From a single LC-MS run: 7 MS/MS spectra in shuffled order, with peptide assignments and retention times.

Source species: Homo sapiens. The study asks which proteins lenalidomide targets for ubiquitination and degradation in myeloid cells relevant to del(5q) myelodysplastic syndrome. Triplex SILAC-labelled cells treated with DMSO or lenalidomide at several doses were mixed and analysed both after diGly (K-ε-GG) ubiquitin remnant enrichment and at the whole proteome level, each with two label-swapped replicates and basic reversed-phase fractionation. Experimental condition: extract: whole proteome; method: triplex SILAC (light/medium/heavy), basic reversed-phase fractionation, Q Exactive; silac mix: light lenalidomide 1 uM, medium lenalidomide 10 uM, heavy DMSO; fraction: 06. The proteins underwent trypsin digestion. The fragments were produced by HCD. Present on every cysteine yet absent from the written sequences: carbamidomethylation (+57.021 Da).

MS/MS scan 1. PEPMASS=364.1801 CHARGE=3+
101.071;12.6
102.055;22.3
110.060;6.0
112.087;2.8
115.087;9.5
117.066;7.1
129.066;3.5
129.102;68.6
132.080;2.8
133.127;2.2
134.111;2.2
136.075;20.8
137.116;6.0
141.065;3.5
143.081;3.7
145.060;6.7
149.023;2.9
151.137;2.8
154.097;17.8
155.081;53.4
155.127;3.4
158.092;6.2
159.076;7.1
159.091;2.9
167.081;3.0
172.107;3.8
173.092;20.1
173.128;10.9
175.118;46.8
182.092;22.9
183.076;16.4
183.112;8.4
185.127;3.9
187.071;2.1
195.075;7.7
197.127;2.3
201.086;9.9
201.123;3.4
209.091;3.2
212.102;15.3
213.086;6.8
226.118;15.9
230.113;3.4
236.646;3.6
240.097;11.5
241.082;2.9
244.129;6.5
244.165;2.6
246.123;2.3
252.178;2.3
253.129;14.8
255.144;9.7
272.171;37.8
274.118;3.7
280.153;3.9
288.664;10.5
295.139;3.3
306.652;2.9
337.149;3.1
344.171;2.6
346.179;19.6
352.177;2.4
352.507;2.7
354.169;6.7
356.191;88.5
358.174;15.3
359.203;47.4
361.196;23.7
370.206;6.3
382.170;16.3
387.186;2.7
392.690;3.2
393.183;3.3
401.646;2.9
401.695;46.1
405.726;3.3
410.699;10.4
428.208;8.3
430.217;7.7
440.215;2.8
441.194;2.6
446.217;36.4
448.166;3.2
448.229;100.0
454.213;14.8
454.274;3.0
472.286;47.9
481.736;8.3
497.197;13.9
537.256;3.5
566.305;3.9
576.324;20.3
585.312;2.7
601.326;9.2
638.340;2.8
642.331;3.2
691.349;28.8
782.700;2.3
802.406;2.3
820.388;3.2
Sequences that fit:
  QAAEDKSWR | 0.99
Identified fragments: 175.12 y1 +R | 361.20 y2 +W | 448.23 y3 +S | 576.32 y4 +K | 288.66 y4++ | 691.35 y5 +D | 346.18 y5++ | 820.39 y6 +E | 410.70 y6++ | 446.22 y7++ +A | 481.74 y8++ +A | 158.09 y1-NH3 | 344.17 y2-NH3 | 430.22 y3-H2O | 280.15 y4-NH3++ | 401.70 y6-H2O++ | 182.09 b2-H2O | 183.08 b2-NH3 | 253.13 b3-H2O | 382.17 b4-H2O | 497.20 b5-H2O | 101.07 a1 | 172.11 a2 | 358.17 p-H2O+++ | 102.06 imm E | 112.09 imm R-NH3 | 159.09 imm W
Elution time: 14.0 minutes

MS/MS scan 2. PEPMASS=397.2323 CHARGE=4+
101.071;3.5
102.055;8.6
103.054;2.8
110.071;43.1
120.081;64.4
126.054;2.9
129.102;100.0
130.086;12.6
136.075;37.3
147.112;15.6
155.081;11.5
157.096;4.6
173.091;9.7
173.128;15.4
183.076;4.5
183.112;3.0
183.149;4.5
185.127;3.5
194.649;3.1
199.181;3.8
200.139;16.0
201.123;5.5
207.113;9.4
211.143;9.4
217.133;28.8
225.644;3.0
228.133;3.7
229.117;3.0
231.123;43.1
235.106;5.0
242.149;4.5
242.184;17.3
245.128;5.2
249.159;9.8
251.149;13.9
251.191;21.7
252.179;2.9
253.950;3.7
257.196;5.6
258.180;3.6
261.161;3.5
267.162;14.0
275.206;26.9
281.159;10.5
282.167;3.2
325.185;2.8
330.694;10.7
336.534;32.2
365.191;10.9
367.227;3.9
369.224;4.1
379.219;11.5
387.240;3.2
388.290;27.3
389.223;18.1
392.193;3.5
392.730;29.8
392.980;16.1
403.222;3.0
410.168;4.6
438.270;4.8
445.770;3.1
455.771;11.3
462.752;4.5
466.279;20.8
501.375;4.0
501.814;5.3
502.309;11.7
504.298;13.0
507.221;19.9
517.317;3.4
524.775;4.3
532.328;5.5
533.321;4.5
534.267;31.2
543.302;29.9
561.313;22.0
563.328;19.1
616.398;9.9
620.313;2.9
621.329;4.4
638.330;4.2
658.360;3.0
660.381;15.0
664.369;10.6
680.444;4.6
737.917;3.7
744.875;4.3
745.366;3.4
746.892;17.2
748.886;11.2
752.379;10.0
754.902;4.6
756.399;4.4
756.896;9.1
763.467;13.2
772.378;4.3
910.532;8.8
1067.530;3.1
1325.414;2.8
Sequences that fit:
  EALKHPFFDLLKK | 0.99
Identified fragments: 147.11 y1 +K | 275.21 y2 +K | 388.29 y3 +L | 194.65 y3++ | 501.38 y4 +L | 251.19 y4++ | 616.40 y5 +D | 763.47 y6 +F | 910.53 y7 +F | 455.77 y7++ | 504.30 y8++ +P | 336.53 y8+++ | 129.10 y1-H2O | 130.09 y1-NH3 | 257.20 y2-H2O | 258.18 y2-NH3 | 183.08 b2-H2O | 561.31 b5-H2O | 281.16 b5-H2O++ | 658.36 b6-H2O | 403.22 b7-H2O++ | 1067.53 b9-H2O | 534.27 b9-H2O++ | 102.06 a1 | 173.09 a2 | 392.73 p-H2O++++ | 392.19 internal PFF | 410.17 internal FFD | 507.22 internal PFFD | 110.07 imm H | 120.08 imm F | 392.98 p-H2O++++ 13C
Elution time: 55.2 minutes

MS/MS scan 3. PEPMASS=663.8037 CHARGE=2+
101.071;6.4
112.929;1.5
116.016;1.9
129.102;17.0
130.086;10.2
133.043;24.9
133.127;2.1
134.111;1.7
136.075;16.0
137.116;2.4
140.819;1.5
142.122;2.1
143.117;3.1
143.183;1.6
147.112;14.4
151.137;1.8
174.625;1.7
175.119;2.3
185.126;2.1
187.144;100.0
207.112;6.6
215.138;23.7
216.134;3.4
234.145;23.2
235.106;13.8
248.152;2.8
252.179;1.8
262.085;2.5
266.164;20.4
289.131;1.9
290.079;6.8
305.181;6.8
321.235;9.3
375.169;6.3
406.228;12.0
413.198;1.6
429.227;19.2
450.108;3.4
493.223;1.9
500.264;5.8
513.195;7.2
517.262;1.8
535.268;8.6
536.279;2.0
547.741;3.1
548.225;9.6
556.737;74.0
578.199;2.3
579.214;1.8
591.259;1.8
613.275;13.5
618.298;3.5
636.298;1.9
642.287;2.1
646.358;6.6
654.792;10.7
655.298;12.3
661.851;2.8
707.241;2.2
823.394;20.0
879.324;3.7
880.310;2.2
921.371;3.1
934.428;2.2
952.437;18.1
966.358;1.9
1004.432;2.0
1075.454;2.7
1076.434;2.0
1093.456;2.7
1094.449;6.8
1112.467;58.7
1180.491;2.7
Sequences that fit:
  TLCECKETASK | 0.99
Identified fragments: 147.11 y1 +K | 234.15 y2 +S | 305.18 y3 +A | 406.23 y4 +T | 535.27 y5 +E | 823.39 y7 +CK | 952.44 y8 +E | 1112.47 y9 +C | 556.74 y9++ | 613.28 y10++ +L | 215.14 b2 +TL | 375.17 b3 +C | 921.37 b7 | 1093.46 b9 +TA | 1180.49 b10 +S | 129.10 y1-H2O | 130.09 y1-NH3 | 216.13 y2-H2O | 517.26 y5-H2O | 934.43 y8-H2O | 1094.45 y9-H2O | 548.23 y9-NH3++ | 1075.45 b9-H2O | 1076.43 b9-NH3 | 187.14 a2 | 654.79 p-H2O++ | 262.09 internal CE-CO | 289.13 internal CK | 290.08 internal CE | 450.11 internal CEC | 133.04 imm C(cam) | 655.30 p-H2O++ 13C
Elution time: 9.7 minutes

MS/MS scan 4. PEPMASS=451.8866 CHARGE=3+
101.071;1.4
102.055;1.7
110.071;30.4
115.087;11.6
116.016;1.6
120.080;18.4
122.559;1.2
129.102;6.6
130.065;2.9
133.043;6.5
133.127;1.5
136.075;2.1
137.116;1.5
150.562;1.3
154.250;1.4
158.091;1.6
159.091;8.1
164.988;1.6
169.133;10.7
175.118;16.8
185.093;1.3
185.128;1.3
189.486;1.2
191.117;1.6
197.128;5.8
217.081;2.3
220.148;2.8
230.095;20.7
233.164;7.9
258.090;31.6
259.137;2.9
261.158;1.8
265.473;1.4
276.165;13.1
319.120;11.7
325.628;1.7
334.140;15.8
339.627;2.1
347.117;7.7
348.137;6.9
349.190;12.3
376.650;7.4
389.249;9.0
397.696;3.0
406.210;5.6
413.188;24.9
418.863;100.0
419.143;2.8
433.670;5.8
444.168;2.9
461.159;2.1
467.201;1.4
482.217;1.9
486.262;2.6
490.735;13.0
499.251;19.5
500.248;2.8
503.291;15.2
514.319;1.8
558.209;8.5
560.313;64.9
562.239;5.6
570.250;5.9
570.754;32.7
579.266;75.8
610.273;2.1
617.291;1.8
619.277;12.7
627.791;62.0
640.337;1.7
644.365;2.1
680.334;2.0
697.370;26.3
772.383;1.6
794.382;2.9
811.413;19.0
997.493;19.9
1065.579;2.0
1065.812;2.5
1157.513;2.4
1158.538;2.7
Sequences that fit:
  VPCWNHGNITR | 0.99
Identified fragments: 175.12 y1 +R | 276.17 y2 +T | 389.25 y3 +I | 503.29 y4 +N | 560.31 y5 +G | 697.37 y6 +H | 349.19 y6++ | 811.41 y7 +N | 406.21 y7++ | 997.49 y8 +W | 499.25 y8++ | 1157.51 y9 +C | 579.27 y9++ | 627.79 y10++ +P | 418.86 y10+++ | 197.13 b2 +VP | 158.09 y1-NH3 | 259.14 y2-NH3 | 486.26 y4-NH3 | 794.38 y7-NH3 | 397.70 y7-NH3++ | 490.74 y8-NH3++ | 570.75 y9-NH3++ | 619.28 y10-NH3++ | 169.13 a2 | 230.10 internal PC-CO | 258.09 internal PC | 319.12 internal CW-CO | 347.12 internal CW | 444.17 internal PCW | 461.16 internal CWN | 558.21 internal PCWN | 110.07 imm H | 133.04 imm C(cam) | 159.09 imm W
Elution time: 32.4 minutes

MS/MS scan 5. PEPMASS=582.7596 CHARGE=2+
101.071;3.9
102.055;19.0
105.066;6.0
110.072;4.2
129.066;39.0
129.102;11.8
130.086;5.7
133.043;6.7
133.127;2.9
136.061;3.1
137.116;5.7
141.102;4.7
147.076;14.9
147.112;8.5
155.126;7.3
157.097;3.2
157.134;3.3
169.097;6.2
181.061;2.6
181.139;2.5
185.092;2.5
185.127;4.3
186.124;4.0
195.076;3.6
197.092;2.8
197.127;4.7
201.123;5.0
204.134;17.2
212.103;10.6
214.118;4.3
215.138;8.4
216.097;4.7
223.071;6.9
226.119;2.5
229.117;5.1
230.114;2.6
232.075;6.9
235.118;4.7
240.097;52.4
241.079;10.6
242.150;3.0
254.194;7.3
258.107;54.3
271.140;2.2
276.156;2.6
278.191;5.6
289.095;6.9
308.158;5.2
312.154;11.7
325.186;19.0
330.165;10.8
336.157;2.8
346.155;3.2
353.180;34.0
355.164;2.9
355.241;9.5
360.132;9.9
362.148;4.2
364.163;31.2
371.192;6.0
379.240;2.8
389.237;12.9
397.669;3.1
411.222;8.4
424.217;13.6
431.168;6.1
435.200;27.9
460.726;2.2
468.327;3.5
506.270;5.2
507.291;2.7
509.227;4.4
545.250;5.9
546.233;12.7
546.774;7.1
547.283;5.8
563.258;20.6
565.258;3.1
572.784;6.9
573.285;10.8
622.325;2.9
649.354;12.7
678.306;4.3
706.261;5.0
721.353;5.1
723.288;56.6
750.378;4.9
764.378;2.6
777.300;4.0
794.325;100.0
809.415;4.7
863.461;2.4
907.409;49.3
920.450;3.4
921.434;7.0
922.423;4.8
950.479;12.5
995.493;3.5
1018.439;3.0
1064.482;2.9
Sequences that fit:
  EQIACQACGK | 0.99
Identified fragments: 147.11 y1 +K | 204.13 y2 +G | 364.16 y3 +C | 435.20 y4 +A | 563.26 y5 +Q | 723.29 y6 +C | 362.15 y6++ | 794.33 y7 +A | 397.67 y7++ | 907.41 y8 +I | 258.11 b2 +EQ | 371.19 b3 +I | 129.10 y1-H2O | 130.09 y1-NH3 | 186.12 y2-H2O | 346.16 y3-H2O | 546.23 y5-NH3 | 706.26 y6-NH3 | 777.30 y7-NH3 | 1018.44 y9-NH3 | 240.10 b2-H2O | 241.08 b2-NH3 | 353.18 b3-H2O | 424.22 b4-H2O | 102.06 a1 | 230.11 a2 | 157.13 internal IA-CO | 185.13 internal IA | 232.08 internal AC | 242.15 internal QI | 289.10 internal CQ | 360.13 internal ACQ | 431.17 internal ACQA | 101.07 imm Q | 133.04 imm C(cam)
Elution time: 16.3 minutes

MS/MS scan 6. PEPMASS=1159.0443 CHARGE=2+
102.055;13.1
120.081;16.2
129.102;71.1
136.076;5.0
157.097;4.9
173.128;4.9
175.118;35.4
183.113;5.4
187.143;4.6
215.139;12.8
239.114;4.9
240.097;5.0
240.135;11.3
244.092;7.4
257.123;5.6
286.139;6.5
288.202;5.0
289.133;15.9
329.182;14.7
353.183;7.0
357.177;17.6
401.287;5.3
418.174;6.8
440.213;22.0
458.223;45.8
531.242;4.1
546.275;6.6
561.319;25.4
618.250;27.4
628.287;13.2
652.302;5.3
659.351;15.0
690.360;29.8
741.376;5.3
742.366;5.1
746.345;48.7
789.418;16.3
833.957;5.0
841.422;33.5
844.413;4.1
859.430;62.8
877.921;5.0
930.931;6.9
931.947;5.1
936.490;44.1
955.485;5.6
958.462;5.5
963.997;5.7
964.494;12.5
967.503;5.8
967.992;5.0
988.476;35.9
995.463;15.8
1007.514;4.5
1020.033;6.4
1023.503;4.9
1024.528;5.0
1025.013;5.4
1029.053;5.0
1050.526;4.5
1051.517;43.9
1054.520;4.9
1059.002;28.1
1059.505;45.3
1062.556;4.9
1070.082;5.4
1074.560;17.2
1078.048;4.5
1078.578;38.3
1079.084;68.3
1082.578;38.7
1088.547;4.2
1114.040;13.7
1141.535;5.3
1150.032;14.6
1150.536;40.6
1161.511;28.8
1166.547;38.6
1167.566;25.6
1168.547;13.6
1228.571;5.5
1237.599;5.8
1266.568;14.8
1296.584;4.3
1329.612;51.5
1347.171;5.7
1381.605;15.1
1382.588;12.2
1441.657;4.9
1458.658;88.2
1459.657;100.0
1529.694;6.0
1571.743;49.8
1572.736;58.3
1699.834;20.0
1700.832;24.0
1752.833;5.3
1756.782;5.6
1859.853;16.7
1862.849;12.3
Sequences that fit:
  AEKECKIEYDDFVECLLR | 0.99
Identified fragments: 175.12 y1 +R | 288.20 y2 +L | 401.29 y3 +L | 561.32 y4 +C | 690.36 y5 +E | 789.42 y6 +V | 936.49 y7 +F | 1051.52 y8 +D | 1166.55 y9 +D | 1329.61 y10 +Y | 1458.66 y11 +E | 1571.74 y12 +I | 1699.83 y13 +K | 1859.85 y14 +C | 1059.00 y16++ +KE | 329.18 b3 +AEK | 458.22 b4 +E | 618.25 b5 +C | 746.35 b6 +K | 859.43 b7 +I | 988.48 b8 +E | 1266.57 b10 +YD | 1381.61 b11 +D | 1756.78 b14 +FVE | 440.21 b4-H2O | 841.42 b7-H2O | 1150.03 p-H2O++ | 1150.54 p-NH3++ | 289.13 internal CK | 418.17 internal KEC | 102.06 imm E | 120.08 imm F | 136.08 imm Y | 1059.51 y16++ 13C | 1459.66 y11 13C | 1572.74 y12 13C | 1700.83 y13 13C
Elution time: 75.3 minutes

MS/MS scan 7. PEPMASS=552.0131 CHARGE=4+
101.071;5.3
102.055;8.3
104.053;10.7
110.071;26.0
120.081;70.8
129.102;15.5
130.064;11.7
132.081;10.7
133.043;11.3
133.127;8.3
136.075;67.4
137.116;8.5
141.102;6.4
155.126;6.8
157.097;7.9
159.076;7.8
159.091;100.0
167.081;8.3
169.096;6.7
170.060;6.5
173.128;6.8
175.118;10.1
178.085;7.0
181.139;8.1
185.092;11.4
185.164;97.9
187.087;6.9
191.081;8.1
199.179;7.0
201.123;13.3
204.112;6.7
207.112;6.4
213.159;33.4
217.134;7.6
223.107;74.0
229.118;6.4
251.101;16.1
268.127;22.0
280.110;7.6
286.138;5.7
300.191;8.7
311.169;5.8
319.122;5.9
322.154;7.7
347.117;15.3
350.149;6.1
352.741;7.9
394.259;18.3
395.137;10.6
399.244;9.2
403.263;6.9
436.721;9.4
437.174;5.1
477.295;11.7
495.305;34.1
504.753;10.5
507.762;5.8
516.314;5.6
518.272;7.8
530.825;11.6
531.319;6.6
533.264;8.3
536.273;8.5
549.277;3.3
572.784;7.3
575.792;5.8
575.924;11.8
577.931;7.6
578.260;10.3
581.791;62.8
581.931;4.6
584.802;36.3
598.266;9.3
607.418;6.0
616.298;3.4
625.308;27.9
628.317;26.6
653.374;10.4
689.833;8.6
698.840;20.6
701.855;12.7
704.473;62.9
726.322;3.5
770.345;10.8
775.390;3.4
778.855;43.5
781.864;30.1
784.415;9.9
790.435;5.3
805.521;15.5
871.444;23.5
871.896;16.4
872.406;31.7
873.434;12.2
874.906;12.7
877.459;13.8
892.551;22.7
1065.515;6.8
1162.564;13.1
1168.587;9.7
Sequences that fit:
  VLSYWCFSPGHSMHELVR | 0.99
Identified fragments: 175.12 y1 +R | 516.31 y4 +ELV | 653.37 y5 +H | 784.42 y6 +M | 871.44 y7 +S | 504.75 y8++ +H | 1065.52 y9 +G | 533.26 y9++ | 1162.56 y10 +P | 581.79 y10++ | 625.31 y11++ +S | 698.84 y12++ +F | 778.86 y13++ +C | 871.90 y14++ +W | 213.16 b2 +VL | 300.19 b3 +S | 572.78 y10-H2O++ | 616.30 y11-H2O++ | 689.83 y12-H2O++ | 770.35 y13-NH3++ | 185.16 a2 | 157.10 internal SP-CO | 167.08 internal SP-H2O | 173.13 internal LS-CO | 185.09 internal SP | 201.12 internal LS | 223.11 internal SY-CO | 251.10 internal SY | 319.12 internal WC-CO | 322.15 internal YW-CO | 347.12 internal WC | 350.15 internal YW | 395.14 internal CFS | 102.06 imm E | 104.05 imm M | 110.07 imm H | 120.08 imm F | 133.04 imm C(cam) | 136.08 imm Y | 159.09 imm W | 872.41 y14++ 13C
Elution time: 67.2 minutes